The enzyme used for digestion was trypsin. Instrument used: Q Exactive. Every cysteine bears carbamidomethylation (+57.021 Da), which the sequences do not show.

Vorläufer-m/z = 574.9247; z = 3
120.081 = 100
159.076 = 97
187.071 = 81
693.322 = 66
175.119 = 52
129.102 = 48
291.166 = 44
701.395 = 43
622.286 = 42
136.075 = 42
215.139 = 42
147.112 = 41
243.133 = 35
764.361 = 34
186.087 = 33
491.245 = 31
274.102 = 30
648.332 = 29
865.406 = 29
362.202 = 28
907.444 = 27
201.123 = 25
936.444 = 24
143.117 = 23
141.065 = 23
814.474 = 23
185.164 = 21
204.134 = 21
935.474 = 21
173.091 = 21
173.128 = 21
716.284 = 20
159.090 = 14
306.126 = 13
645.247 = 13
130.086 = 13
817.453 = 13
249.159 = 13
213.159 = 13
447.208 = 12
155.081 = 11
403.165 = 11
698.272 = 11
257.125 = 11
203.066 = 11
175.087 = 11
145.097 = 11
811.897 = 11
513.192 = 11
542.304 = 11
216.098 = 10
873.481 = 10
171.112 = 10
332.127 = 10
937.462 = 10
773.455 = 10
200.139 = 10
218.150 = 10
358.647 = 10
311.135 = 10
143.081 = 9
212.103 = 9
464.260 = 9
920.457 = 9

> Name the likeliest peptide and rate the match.
  DASDAANAAATAAMEASGK (0.99)

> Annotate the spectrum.
mz,ion
159.076,a2
187.071,b2
693.322,y7
129.102,y1-18
291.166,y3
622.286,y6
147.112,y1
764.361,y8
186.087,int. AN
491.245,y5
274.102,b3
865.406,y9
362.202,y4
936.444,y10
204.134,y2
173.091,y4-17^2
716.284,b8
645.247,b7
130.086,y1-17
403.165,int. AAME
698.272,b8-18
257.125,int. AAN
203.066,int. SD
513.192,b6-18
216.098,int. ASG
332.127,int. AME
143.081,int. AA